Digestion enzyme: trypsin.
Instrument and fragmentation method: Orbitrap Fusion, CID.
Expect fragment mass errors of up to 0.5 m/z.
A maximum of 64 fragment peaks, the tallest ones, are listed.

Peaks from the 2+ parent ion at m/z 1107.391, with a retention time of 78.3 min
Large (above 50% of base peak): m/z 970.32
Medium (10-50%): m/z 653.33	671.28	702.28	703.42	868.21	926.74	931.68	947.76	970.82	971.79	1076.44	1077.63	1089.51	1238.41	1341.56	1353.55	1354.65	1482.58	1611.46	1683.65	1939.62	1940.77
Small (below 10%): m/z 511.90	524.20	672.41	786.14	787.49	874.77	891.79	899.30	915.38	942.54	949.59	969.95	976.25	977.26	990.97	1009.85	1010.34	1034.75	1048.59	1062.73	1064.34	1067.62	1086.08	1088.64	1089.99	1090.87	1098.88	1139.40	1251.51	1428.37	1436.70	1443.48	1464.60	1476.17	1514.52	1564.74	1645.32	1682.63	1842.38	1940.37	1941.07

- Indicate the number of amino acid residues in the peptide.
  Peptide length = 17 residues.

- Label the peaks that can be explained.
  524.20 is y4 | 671.28 is y5 +F | 786.14 is y6 +D | 1238.41 is y9 +YEC[Carbamidomethyl] | 1353.55 is y10 +D | 1482.58 is y11 +E | 1611.46 is y12 +E | 1682.63 is y13 +A | 1939.62 is y15 +PC[Carbamidomethyl] | 970.32 is y15^2+ | 976.25 is b8 | 1139.40 is b9 +Y | 1428.37 is b11 +EC[Carbamidomethyl] | 653.33 is y5-H2O | 1464.60 is y11-H2O | 1251.51 is b10-NH3 | 672.41 is y5 iso1 | 1354.65 is y10 iso1

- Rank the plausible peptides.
  NC[Carbamidomethyl]PC[Carbamidomethyl]AEEDYEC[Carbamidomethyl]DFGYER
P(correct): 99%

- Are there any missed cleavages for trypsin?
  It has none.

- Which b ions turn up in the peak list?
  b8, b9 and b11.

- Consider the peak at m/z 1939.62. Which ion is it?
  You are looking at y15 at m/z 1939.62, which corresponds to the last 15 residues (PCAEEDYECDFGYER), charge 1+.

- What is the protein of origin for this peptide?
  VPS10 domain-containing protein (AB1Y20_009167, A0AB34K329), residues 610 to 626.